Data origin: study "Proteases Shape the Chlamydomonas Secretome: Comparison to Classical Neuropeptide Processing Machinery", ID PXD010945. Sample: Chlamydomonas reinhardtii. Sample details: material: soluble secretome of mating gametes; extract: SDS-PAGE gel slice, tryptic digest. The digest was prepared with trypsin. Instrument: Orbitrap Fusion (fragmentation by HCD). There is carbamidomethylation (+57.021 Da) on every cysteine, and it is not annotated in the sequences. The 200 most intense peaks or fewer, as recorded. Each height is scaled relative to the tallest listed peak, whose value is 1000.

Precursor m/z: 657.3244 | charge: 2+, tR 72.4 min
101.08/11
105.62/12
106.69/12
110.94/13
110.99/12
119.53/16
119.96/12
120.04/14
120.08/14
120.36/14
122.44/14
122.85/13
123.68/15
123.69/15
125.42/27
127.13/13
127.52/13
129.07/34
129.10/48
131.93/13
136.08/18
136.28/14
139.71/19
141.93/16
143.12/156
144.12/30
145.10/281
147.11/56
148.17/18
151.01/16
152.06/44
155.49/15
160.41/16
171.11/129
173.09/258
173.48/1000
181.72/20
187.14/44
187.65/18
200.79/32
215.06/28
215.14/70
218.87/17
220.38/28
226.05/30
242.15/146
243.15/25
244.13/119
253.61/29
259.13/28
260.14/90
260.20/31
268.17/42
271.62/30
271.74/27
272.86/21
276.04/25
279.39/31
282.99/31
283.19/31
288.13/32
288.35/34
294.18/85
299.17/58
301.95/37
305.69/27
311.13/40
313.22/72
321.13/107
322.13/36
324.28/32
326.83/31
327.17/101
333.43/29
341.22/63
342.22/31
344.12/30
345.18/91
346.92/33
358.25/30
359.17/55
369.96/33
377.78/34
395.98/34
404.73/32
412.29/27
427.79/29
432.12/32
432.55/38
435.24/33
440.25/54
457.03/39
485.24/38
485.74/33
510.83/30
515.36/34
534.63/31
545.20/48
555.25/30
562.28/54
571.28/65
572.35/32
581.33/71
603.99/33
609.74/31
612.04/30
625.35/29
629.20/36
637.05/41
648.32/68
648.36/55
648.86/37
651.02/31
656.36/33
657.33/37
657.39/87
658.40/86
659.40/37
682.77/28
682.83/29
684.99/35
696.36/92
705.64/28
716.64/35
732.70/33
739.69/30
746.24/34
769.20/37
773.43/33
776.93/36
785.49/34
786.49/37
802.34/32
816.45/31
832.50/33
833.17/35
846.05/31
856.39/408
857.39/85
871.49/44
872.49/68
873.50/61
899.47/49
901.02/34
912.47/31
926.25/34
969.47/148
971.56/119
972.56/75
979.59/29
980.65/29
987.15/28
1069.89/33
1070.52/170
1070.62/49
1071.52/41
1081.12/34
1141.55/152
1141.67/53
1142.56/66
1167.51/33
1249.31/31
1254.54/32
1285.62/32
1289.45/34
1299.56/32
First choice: TAATICDSSIFK
Reliability: 0.99
Close rivals: none close
Chemical formula: C56H92N14O20S; Precursor mass error: +0.7 ppm; Share of listed intensity explained: 31%; Bonds covered: 8 of 11; From protein: Macrocin O-methyltransferase (CHLRE_09g417350v5, A0A2K3DG47); Protein positions: 24-35; Protein's organism: Chlamydomonas reinhardtii
Interpreted peaks:
- 856.39: y_7
- 145.10: a_2
- 173.09: b_2
- 1070.52: y_9
- 1141.55: y_10
- 969.47: y_8
- 244.13: b_3
- 327.17: b_4-H2O
- 696.36: y_6
- 345.18: b_4
- 294.18: y_2
- 857.39: y_7 13C
- 581.33: y_5
- 648.32: prec-H2O²⁺
- 1142.56: y_10 13C
- 571.28: y_10²⁺
- 147.11: y_1
- 440.25: b_5-H2O
- 562.28: y_10-H2O²⁺
- 129.10: y_1-H2O
- 1071.52: y_9 13C
- 485.24: y_8²⁺
- 657.33: prec²⁺
- 485.74: y_8²⁺ 13C
- 802.34: b_8-H2O
- 120.08: Imm-F